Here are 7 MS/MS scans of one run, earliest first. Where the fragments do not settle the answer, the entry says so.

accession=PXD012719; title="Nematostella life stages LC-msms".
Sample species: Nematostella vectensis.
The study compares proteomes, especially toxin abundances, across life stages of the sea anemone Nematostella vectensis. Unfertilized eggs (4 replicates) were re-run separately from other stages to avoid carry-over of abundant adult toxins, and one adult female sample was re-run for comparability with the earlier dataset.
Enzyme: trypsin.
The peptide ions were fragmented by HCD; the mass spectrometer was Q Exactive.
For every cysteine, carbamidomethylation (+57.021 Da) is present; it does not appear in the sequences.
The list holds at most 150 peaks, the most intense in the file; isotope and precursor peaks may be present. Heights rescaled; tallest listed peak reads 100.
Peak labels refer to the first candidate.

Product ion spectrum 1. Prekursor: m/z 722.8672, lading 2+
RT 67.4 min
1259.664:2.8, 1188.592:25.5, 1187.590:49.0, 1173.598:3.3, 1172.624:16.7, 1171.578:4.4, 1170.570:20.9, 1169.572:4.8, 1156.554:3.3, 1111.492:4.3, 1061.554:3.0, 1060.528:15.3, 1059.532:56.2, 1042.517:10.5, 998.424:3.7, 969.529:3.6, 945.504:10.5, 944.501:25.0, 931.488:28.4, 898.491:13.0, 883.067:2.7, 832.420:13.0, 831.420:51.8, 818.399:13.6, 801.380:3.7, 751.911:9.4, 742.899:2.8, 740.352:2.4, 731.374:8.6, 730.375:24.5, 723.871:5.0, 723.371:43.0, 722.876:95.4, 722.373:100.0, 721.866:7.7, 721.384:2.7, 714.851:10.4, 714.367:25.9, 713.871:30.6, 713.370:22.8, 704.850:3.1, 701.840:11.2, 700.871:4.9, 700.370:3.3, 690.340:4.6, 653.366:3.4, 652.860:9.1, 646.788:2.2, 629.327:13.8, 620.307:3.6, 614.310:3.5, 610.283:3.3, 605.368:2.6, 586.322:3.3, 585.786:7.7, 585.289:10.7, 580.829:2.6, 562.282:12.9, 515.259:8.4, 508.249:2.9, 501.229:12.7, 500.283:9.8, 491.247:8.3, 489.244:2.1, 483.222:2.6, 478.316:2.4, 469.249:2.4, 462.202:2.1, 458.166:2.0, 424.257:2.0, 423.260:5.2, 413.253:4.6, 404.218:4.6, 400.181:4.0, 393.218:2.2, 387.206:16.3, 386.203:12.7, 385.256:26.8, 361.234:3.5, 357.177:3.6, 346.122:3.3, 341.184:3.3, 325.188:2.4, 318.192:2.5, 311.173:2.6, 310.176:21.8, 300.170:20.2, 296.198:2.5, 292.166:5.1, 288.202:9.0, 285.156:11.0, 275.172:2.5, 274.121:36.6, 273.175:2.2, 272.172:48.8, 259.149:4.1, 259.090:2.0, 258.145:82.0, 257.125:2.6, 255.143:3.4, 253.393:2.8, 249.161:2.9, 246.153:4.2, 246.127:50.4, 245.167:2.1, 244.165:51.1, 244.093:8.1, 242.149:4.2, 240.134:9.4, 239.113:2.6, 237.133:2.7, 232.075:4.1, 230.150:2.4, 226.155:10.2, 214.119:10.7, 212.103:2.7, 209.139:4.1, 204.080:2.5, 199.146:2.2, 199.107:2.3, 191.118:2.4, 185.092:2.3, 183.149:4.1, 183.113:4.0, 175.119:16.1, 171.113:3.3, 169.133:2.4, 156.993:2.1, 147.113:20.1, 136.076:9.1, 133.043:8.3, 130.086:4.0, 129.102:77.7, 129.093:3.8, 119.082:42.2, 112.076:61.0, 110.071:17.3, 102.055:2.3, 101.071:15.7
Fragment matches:
| m/z | ion |
|---|---|
| 175.119 | y1+ |
| 272.172 | y2+ |
| 385.256 | y3+ |
| 500.283 | y4+ |
| 629.327 | y5+ |
| 730.375 | y6+ |
| 831.420 | y7+ |
| 944.501 | y8+ |
| 1059.532 | y9+ |
| 1187.590 | y10+ |
| 258.145 | b2+ |
| 386.203 | b3+ |
| 501.229 | b4+ |
| 614.310 | b5+ |
| 255.143 | y2-NH3+ |
| 357.177 | y6-NH3++ |
| 1169.572 | y10-H2O+ |
| 1170.570 | y10-NH3+ |
| 585.289 | y10-H2O++ |
| 240.134 | b2-H2O+ |
| 483.222 | b4-H2O+ |
| 230.150 | a2+ |
| 586.322 | a5+ |
| 346.122 | internal TED |
| 400.181 | internal K[+27.9949]QD |
| 101.071 | immonium Q |
| 102.055 | immonium E |
| 259.149 | b2+ isotope |
| 273.175 | y2+ isotope |
| 585.786 | y10-H2O++ isotope |
| 731.374 | y6+ isotope |
| 832.420 | y7+ isotope |
| 945.504 | y8+ isotope |
| 1060.528 | y9+ isotope |
| 1171.578 | y10-NH3+ isotope |
| 1188.592 | y10+ isotope |
Peptide: TK[+27.9949]QDLTTEDIPR
Chance of being right: 85%
Modified residues: formylation on K2; Theoretical neutral mass: 1443.7205 Da; Explained intensity: 34%; Protein match: Vitellogenin (NEMVEDRAFT_v1g205229, A7S177); Measured neutral mass: 1443.720 Da; Residues whose order the peaks leave open: T1-K2

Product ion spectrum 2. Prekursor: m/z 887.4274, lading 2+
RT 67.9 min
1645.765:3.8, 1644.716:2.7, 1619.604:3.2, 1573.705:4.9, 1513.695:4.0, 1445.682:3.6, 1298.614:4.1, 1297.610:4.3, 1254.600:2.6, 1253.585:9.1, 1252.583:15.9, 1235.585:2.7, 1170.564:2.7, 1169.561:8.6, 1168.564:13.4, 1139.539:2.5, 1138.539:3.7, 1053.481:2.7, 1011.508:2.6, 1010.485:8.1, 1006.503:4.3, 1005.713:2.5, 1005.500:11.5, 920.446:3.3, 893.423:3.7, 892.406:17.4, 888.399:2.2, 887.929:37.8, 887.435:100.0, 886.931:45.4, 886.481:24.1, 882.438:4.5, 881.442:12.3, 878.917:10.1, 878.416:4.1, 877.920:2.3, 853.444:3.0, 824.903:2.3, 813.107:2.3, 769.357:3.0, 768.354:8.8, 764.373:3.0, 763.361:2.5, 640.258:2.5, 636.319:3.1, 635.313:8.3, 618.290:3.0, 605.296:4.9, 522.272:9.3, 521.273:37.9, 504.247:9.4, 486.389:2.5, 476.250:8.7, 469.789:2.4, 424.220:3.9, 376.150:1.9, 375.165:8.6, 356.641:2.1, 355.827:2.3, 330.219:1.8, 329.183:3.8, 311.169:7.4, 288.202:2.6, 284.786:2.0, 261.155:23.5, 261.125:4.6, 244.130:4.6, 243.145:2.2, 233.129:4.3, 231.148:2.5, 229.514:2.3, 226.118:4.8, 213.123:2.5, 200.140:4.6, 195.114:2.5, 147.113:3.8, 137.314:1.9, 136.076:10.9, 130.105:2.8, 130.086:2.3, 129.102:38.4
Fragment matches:
| m/z | ion |
|---|---|
| 147.113 | y1+ |
| 261.155 | y2+ |
| 424.220 | y3+ |
| 521.273 | y4+ |
| 635.313 | y5+ |
| 892.406 | y7+ |
| 1005.500 | y8+ |
| 1168.564 | y9+ |
| 1297.610 | y10+ |
| 1573.705 | y12+ |
| 200.140 | b2+ |
| 329.183 | b3+ |
| 476.250 | b4+ |
| 605.296 | b5+ |
| 768.354 | b6+ |
| 881.442 | b7+ |
| 1010.485 | b8+ |
| 1138.539 | b9+ |
| 1252.583 | b10+ |
| 129.102 | y1-H2O+ |
| 130.086 | y1-NH3+ |
| 243.145 | y2-H2O+ |
| 244.130 | y2-NH3+ |
| 504.247 | y4-NH3+ |
| 618.290 | y5-NH3+ |
| 311.169 | b3-H2O+ |
| 853.444 | a7+ |
| 877.920 | parent-H2O++ |
| 878.416 | parent-NH3++ |
| 886.931 | parent++ |
| 233.129 | internal PY-CO |
| 261.125 | internal PY |
| 375.165 | internal NPY |
| 136.076 | immonium Y |
| 130.105 | y1-H2O+ isotope |
| 522.272 | y4+ isotope |
| 636.319 | y5+ isotope |
| 769.357 | b6+ isotope |
| 878.917 | parent-NH3++ isotope |
| 882.438 | b7+ isotope |
| 887.435 | parent++ isotope |
| 887.929 | parent++ 2nd isotope |
| 1006.503 | y8+ isotope |
| 1139.539 | b9+ isotope |
| 1169.561 | y9+ isotope |
| 1170.564 | y9+ 2nd isotope |
| 1253.585 | b10+ isotope |
| 1298.614 | y10+ isotope |
Peptide: KAEFEYIEQNPYNK with an M+1 precursor
Chance of being right: 99%
Modified residues: none; Theoretical neutral mass: 1771.8417 Da; Explained intensity: 83%; Protein match: Glutathione S-transferase omega (NEMVEDRAFT_v1g83876, A7RJG9); Measured neutral mass: 1772.840 Da (M+1 peak); Residues whose order the peaks leave open: K1-A2

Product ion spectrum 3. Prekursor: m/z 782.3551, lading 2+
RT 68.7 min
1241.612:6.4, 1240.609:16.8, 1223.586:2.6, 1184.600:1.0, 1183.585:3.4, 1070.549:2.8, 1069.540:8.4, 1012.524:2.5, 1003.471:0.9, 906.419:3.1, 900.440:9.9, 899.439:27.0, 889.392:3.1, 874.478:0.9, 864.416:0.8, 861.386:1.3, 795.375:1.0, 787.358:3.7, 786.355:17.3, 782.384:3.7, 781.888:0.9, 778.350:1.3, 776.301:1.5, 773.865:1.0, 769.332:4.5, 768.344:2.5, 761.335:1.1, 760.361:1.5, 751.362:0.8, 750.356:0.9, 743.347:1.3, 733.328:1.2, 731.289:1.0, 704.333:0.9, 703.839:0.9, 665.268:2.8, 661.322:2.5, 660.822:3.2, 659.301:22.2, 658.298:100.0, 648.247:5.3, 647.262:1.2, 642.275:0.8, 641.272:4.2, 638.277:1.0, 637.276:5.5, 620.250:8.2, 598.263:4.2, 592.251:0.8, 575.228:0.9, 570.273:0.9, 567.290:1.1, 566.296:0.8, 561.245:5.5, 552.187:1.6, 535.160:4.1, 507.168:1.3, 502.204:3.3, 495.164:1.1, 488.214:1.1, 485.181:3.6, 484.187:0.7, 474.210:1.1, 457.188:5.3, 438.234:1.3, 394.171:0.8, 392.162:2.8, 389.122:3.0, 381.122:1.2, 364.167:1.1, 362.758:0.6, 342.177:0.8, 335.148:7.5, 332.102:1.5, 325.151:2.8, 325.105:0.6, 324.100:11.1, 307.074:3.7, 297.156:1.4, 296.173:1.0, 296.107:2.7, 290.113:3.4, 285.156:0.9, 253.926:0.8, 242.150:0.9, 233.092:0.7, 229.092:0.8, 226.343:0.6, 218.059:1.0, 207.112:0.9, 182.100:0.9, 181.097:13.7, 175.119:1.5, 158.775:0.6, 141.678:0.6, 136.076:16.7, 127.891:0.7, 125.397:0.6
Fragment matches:
| m/z | ion |
|---|---|
| 175.119 | y1+ |
| 335.148 | y2+ |
| 561.245 | y4+ |
| 658.298 | y5+ |
| 786.355 | y6+ |
| 899.439 | y7+ |
| 1012.524 | y8+ |
| 1069.540 | y9+ |
| 1183.585 | y10+ |
| 1240.609 | y11+ |
| 324.100 | b2+ |
| 381.122 | b3+ |
| 495.164 | b4+ |
| 552.187 | b5+ |
| 665.268 | b6+ |
| 778.350 | b7+ |
| 906.419 | b8+ |
| 1003.471 | b9+ |
| 641.272 | y5-NH3+ |
| 768.344 | y6-H2O+ |
| 769.332 | y6-NH3+ |
| 1223.586 | y11-NH3+ |
| 535.160 | b5-NH3+ |
| 647.262 | b6-H2O+ |
| 648.247 | b6-NH3+ |
| 761.335 | b7-NH3+ |
| 889.392 | b8-NH3+ |
| 296.107 | a2+ |
| 637.276 | a6+ |
| 750.356 | a7+ |
| 218.059 | internal CG |
| 229.092 | internal GNG |
| 242.150 | internal LQ |
| 285.156 | internal NGI |
| 332.102 | internal CGN |
| 342.177 | internal GNGI |
| 389.122 | internal CGNG |
| 484.187 | internal PPEC |
| 136.076 | immonium Y |
| 325.105 | b2+ isotope |
| 638.277 | a6+ isotope |
| 642.275 | y5-NH3+ isotope |
| 659.301 | y5+ isotope |
| 751.362 | a7+ isotope |
| 787.358 | y6+ isotope |
| 900.440 | y7+ isotope |
| 1070.549 | y9+ isotope |
| 1241.612 | y11+ isotope |
Peptide: YCGNGILQPPECR
Chance of being right: 75%
Measured neutral mass: 1562.696 Da

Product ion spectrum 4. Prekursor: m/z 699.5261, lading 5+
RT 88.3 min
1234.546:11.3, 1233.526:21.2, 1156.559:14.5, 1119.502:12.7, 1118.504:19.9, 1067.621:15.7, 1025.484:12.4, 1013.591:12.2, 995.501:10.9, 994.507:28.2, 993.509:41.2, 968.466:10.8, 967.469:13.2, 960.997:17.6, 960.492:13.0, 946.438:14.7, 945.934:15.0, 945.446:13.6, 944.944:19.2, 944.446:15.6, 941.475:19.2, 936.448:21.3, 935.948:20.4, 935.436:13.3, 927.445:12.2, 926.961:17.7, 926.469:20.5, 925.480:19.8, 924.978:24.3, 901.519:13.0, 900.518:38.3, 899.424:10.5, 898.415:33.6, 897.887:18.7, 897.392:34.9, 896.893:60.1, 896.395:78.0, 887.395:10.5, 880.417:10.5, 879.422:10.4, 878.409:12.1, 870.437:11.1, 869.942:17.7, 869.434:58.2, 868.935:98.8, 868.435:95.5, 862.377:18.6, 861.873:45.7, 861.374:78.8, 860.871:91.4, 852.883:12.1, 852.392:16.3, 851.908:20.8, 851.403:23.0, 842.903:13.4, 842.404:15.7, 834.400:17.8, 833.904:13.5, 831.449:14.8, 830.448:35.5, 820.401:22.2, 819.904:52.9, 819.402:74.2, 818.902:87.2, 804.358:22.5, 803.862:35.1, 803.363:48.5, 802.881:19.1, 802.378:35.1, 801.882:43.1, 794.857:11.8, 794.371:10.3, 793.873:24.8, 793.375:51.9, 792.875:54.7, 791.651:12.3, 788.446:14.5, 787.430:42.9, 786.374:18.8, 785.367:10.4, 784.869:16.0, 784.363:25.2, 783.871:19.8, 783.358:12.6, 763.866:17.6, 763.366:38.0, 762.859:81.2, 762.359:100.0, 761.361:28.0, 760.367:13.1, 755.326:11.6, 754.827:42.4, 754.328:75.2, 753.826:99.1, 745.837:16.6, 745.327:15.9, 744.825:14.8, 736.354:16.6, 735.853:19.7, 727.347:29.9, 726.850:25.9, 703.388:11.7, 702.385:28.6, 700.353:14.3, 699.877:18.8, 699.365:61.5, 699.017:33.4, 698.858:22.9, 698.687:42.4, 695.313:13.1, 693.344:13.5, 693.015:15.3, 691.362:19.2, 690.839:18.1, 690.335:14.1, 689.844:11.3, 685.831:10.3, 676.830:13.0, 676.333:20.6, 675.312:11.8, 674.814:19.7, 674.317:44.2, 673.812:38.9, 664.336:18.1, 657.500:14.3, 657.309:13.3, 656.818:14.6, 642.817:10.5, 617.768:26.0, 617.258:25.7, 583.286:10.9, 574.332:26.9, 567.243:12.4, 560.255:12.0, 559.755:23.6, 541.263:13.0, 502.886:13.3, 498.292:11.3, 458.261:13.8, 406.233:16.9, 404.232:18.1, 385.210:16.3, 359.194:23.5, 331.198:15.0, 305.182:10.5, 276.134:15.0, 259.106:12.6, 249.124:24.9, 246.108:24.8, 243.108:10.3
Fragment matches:
| m/z | ion |
|---|---|
| 305.182 | y3+ |
| 406.233 | y4+ |
| 761.361 | y7+ |
| 898.415 | y8+ |
| 1118.504 | y10+ |
| 559.755 | y10++ |
| 1233.526 | y11+ |
| 617.258 | y11++ |
| 673.812 | y12++ |
| 753.826 | y13++ |
| 502.886 | y13+++ |
| 803.363 | y14++ |
| 860.871 | y15++ |
| 896.395 | y16++ |
| 945.934 | y17++ |
| 801.882 | b15++ |
| 851.403 | b16++ |
| 944.446 | b18++ |
| 657.309 | y6-NH3+ |
| 880.417 | y8-H2O+ |
| 744.825 | y13-H2O++ |
| 794.857 | y14-NH3++ |
| 887.395 | y16-H2O++ |
| 259.106 | b2-H2O+ |
| 583.286 | b11-H2O++ |
| 656.818 | b12-H2O++ |
| 685.831 | b13-NH3++ |
| 735.853 | b14-H2O++ |
| 792.875 | b15-H2O++ |
| 842.404 | b16-H2O++ |
| 878.409 | b17-NH3++ |
| 935.436 | b18-H2O++ |
| 935.948 | b18-NH3++ |
| 249.124 | a2+ |
| 385.210 | internal VADV |
| 560.255 | y10++ isotope |
| 674.317 | y12++ isotope |
| 674.814 | y12++ 2nd isotope |
| 675.312 | y12++ 3rd isotope |
| 736.354 | b14-H2O++ isotope |
| 745.327 | y13-H2O++ isotope |
| 754.328 | y13++ isotope |
| 754.827 | y13++ 2nd isotope |
| 755.326 | y13++ 3rd isotope |
| 762.359 | y7+ isotope |
| 763.366 | y7+ 2nd isotope |
| 793.375 | b15-H2O++ isotope |
| 793.873 | b15-H2O++ 2nd isotope |
| 794.371 | b15-H2O++ 3rd isotope |
| 802.378 | b15++ isotope |
| 802.881 | b15++ 2nd isotope |
| 803.862 | y14++ isotope |
| 804.358 | y14++ 2nd isotope |
| 842.903 | b16-H2O++ isotope |
| 851.908 | b16++ isotope |
| 861.374 | y15++ isotope |
| 861.873 | y15++ 2nd isotope |
| 862.377 | y15++ 3rd isotope |
| 896.893 | y16++ isotope |
| 897.392 | y16++ 2nd isotope |
| 897.887 | y16++ 3rd isotope |
| 899.424 | y8+ isotope |
| 936.448 | b18-NH3++ isotope |
| 944.944 | b18++ isotope |
| 945.446 | b18++ 2nd isotope |
| 946.438 | y17++ isotope |
| 1119.502 | y10+ isotope |
Peptide: EFGGGHIKDELFGTNVADVCLDGYHSHMTSAK with an M+1 precursor
Chance of being right: 90%
Modified residues: only the fixed ones; Theoretical neutral mass: 3491.5874 Da; Explained intensity: 49%; Protein match: ADF-H domain-containing protein (NEMVEDRAFT_v1g181605, A7RT59); Measured neutral mass: 3492.594 Da (M+1 peak); Residues whose order the peaks leave open: E1-N15, G23-Y24, S26-M28, S30-K32

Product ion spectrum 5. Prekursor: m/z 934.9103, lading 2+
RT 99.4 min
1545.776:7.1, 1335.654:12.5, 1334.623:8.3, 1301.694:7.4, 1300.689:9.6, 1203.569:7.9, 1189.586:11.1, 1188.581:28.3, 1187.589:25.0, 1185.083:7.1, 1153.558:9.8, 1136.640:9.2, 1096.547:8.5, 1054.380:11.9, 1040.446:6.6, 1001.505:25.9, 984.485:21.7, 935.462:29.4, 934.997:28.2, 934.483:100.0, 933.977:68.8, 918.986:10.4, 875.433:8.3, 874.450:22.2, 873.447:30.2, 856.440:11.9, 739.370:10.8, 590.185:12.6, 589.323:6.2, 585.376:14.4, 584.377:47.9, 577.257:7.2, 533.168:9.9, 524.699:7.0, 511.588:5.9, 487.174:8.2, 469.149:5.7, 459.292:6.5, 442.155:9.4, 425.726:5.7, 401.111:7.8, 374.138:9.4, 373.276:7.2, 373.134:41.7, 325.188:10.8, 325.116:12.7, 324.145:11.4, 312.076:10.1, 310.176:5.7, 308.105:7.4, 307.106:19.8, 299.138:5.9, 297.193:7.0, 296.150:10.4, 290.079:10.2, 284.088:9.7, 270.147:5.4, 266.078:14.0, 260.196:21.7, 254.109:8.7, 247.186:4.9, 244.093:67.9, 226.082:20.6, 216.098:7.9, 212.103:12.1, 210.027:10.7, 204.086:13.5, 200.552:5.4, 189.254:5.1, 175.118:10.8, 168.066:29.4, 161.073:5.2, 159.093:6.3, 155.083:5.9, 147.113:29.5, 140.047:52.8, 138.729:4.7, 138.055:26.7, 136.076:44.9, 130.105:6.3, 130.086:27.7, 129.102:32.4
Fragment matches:
| m/z | ion |
|---|---|
| 147.113 | y1+ |
| 260.196 | y2+ |
| 373.276 | y3+ |
| 584.377 | y5+ |
| 873.447 | y7+ |
| 1001.505 | y8+ |
| 1187.589 | y9+ |
| 244.093 | b2+ |
| 373.134 | b3+ |
| 533.168 | b4+ |
| 129.102 | y1-H2O+ |
| 130.086 | y1-NH3+ |
| 984.485 | y8-NH3+ |
| 226.082 | b2-H2O+ |
| 216.098 | a2+ |
| 325.188 | internal PNL |
| 159.093 | immonium W |
| 130.105 | y1-H2O+ isotope |
| 374.138 | b3+ isotope |
| 585.376 | y5+ isotope |
| 874.450 | y7+ isotope |
| 1188.581 | y9+ isotope |
| 1189.586 | y9+ 2nd isotope |
Peptide: NEECFWQCEPNLIK with an M+2 precursor
Chance of being right: 99%
Modified residues: only the fixed ones; Theoretical neutral mass: 1865.8077 Da; Explained intensity: 39%; Protein match: Folate receptor-like domain-containing protein (NEMVEDRAFT_v1g237742, A7REX3); Measured neutral mass: 1867.806 Da (M+2 peak); Residues whose order the peaks leave open: N1-E2, C8-E9, P10-N11

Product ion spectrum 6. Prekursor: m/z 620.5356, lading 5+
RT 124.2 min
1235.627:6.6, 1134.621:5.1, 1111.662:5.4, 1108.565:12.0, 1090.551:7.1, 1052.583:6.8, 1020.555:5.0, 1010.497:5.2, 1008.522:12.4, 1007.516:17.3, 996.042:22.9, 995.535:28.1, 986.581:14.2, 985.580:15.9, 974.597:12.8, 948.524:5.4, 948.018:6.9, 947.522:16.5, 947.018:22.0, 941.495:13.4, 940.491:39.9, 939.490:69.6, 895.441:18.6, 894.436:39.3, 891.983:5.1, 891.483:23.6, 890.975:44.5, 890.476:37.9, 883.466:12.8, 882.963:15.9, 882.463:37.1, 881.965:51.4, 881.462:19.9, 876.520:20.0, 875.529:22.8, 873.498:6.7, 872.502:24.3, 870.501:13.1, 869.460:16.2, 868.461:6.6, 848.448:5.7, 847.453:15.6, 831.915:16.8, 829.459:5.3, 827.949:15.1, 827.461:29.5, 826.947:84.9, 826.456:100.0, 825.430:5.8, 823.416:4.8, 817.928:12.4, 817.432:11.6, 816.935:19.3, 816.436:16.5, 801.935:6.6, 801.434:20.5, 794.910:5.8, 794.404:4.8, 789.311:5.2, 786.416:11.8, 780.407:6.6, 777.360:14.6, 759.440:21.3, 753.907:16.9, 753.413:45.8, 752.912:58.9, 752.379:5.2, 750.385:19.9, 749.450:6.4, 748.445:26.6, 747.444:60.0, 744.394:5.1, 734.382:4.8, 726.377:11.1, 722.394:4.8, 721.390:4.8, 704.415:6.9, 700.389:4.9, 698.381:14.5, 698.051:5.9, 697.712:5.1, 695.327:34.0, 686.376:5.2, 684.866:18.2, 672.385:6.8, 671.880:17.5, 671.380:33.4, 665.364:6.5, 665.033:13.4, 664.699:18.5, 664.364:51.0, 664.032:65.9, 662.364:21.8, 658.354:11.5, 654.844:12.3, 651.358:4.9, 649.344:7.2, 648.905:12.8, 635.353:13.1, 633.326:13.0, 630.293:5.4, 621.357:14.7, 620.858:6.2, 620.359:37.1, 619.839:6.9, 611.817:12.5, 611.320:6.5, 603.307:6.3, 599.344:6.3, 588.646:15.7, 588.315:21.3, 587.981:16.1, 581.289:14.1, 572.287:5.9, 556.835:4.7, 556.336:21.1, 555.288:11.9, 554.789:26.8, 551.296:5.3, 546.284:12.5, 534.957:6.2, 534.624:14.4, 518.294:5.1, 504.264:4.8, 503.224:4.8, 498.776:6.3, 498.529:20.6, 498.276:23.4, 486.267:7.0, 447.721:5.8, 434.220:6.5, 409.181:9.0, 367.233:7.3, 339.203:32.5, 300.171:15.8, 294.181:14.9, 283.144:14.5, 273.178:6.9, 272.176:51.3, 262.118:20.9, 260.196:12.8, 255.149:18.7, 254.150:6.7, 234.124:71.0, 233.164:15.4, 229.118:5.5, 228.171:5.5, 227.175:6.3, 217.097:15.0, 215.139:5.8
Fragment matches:
| m/z | ion |
|---|---|
| 260.196 | y2+ |
| 747.444 | y6+ |
| 875.529 | y7+ |
| 974.597 | y8+ |
| 1111.662 | y9+ |
| 556.336 | y9++ |
| 671.380 | y11++ |
| 752.912 | y12++ |
| 826.456 | y13++ |
| 551.296 | y13+++ |
| 890.476 | y14++ |
| 947.018 | y15++ |
| 995.535 | y16++ |
| 664.032 | y16+++ |
| 697.712 | y17+++ |
| 262.118 | b2+ |
| 409.181 | b3+ |
| 894.436 | b7+ |
| 447.721 | b7++ |
| 1007.516 | b8+ |
| 504.264 | b8++ |
| 1108.565 | b9+ |
| 554.789 | b9++ |
| 603.307 | b10++ |
| 662.364 | y11-H2O++ |
| 744.394 | y12-NH3++ |
| 881.462 | y14-H2O++ |
| 881.965 | y14-NH3++ |
| 1090.551 | b9-H2O+ |
| 546.284 | b9-NH3++ |
| 234.124 | a2+ |
| 215.139 | internal IT |
| 228.171 | internal VK |
| 229.118 | internal DI |
| 339.203 | internal PLQ |
| 486.267 | internal PLQF |
| 518.294 | internal FKLE |
| 750.385 | internal PLQFYT |
| 555.288 | b9++ isotope |
| 556.835 | y9++ isotope |
| 664.364 | y16+++ isotope |
| 664.699 | y16+++ 2nd isotope |
| 665.033 | y16+++ 3rd isotope |
| 671.880 | y11++ isotope |
| 672.385 | y11++ 2nd isotope |
| 698.051 | y17+++ isotope |
| 698.381 | y17+++ 2nd isotope |
| 748.445 | y6+ isotope |
| 749.450 | y6+ 2nd isotope |
| 753.413 | y12++ isotope |
| 882.463 | y14-NH3++ isotope |
| 882.963 | y14-NH3++ 2nd isotope |
| 883.466 | y14-NH3++ 3rd isotope |
| 890.975 | y14++ isotope |
| 891.483 | y14++ 2nd isotope |
| 891.983 | y14++ 3rd isotope |
| 895.441 | b7+ isotope |
| 947.522 | y15++ isotope |
| 948.018 | y15++ 2nd isotope |
| 948.524 | y15++ 3rd isotope |
| 996.042 | y16++ isotope |
| 1008.522 | b8+ isotope |
Peptide: NFFKLEDITPLQFYTEHVKPLYNIK with an M+1 precursor
Chance of being right: 99%
Modified residues: none; Theoretical neutral mass: 3096.6324 Da; Explained intensity: 52%; Protein match: Bleomycin hydrolase (NEMVEDRAFT_v1g86594, A7RM23); Measured neutral mass: 3097.642 Da (M+1 peak); Residues whose order the peaks leave open: N1-F2, K4-D7, T15-E16, P20-N23, I24-K25

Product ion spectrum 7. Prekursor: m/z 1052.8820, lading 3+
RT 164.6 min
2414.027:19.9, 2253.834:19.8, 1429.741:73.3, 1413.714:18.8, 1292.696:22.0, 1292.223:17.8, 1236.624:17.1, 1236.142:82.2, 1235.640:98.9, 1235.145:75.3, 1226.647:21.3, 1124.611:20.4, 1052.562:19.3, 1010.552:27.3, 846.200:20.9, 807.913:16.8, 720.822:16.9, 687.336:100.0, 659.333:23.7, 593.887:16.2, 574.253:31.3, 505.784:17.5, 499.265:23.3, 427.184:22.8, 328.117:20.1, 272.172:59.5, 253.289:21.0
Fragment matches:
| m/z | ion |
|---|---|
| 499.265 | y4+ |
| 1124.611 | y10+ |
| 1429.741 | y13+ |
| 1235.145 | y23++ |
| 574.253 | b5+ |
| 687.336 | b6+ |
| 1010.552 | b9+ |
| 1226.647 | y23-NH3++ |
| 328.117 | internal PDD |
| 427.184 | internal PDDV |
| 1235.640 | y23++ isotope |
| 1236.142 | y23++ 2nd isotope |
Peptide: FPDDVIPIIAANMDTIGTFELAQALSQHK with an M+1 precursor
Chance of being right: 60%
Measured neutral mass: 3155.624 Da (M+1 peak)